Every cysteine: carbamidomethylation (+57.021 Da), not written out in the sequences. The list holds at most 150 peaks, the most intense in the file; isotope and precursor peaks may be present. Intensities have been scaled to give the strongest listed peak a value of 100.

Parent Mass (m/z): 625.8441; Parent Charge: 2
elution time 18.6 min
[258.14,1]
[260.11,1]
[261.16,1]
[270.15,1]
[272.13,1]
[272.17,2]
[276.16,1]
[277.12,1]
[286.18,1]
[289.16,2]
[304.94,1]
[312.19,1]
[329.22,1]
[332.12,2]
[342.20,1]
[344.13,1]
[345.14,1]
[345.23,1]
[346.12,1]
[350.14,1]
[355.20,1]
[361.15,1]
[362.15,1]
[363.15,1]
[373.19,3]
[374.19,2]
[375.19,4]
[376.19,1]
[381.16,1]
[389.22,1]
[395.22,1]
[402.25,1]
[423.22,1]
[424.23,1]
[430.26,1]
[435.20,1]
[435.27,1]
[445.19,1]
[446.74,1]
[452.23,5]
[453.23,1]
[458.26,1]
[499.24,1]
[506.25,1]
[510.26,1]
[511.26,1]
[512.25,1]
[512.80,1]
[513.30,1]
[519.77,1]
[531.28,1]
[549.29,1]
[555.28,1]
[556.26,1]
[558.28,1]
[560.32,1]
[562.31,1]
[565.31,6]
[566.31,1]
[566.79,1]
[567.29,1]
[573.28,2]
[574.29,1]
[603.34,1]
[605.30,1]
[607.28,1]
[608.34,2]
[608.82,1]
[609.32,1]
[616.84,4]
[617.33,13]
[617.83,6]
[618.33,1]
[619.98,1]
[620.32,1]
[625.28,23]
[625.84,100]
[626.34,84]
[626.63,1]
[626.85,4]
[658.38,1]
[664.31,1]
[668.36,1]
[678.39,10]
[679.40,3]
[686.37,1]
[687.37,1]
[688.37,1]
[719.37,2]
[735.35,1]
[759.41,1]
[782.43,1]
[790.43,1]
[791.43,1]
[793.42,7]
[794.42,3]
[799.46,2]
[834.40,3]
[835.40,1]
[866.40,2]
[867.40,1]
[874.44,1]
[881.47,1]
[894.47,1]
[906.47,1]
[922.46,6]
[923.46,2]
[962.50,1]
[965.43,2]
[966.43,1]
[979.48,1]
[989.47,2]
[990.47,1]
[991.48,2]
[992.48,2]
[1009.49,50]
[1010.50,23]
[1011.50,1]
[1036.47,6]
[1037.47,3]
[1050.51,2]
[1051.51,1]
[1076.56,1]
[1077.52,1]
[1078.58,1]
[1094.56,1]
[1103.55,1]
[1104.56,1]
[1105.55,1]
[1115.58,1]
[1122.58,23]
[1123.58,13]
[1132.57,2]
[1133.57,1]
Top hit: KLSEDLLYNR
ID confidence: 90%
PTMs: none | Chemical formula: C55H91N15O18 | Theoretical neutral mass: 1249.6667 Da | Mass error: +5.6 ppm | Explained intensity: 76% | Bonds covered: 9 of 9 | Source protein: Methionine synthase (metH, Q1DAW7) | Protein positions: 587-596 | Measured neutral mass: 1249.674 Da | Residues the ladder does not order: none
Annotated peaks: 625.84 (prec++); 626.34 (prec++ isotope); 1009.49 (y_8); 1010.50 (y_8 isotope); 1122.58 (y_9); 1123.58 (y_9 isotope); 617.33 (prec-NH3++); 678.39 (y_5); 793.42 (y_6); 617.83 (prec-NH3++ isotope); 922.46 (y_7); 565.31 (y_4); 452.23 (y_3); 616.84 (prec-H2O++); 794.42 (y_6 isotope); 679.40 (y_5 isotope); 573.28 (b_5); 923.46 (y_7 isotope); 991.48 (y_8-H2O); 289.16 (y_2); 992.48 (y_8-H2O isotope); 799.46 (b_7); 329.22 (b_3); 445.19 (int LSED); 458.26 (b_4); 686.37 (b_6); 1011.50 (y_8 2nd isotope); 1104.56 (y_9-H2O); 566.31 (y_4 isotope); 435.20 (y_3-NH3); 1105.55 (y_9-NH3); 1076.56 (b_9); 574.29 (b_5 isotope); 618.33 (prec-NH3++ 2nd isotope); 453.23 (y_3 isotope); 668.36 (b_6-H2O); 687.37 (b_6 isotope); 556.26 (b_5-NH3); 430.26 (a_4); 782.43 (b_7-NH3); 312.19 (b_3-NH3); 658.38 (a_6); 555.28 (b_5-H2O)
Another precursor seems to contribute: TIAMDSTEGLGR, 2+, precursor 625.81. Ions: 286.18 (b_3); 345.23 (y_3); 402.25 (y_4); 719.37 (y_7); 834.40 (y_8); 965.43 (y_9); 1036.47 (y_10)

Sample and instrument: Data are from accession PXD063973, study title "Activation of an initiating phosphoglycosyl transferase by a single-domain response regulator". Sample: Myxococcus xanthus DK 1622. The sample: strain: DK1622 background; material: cells. Proteins were proteolysed with trypsin. The fragmentation method was HCD, and the measurements were made on Orbitrap Exploris 480.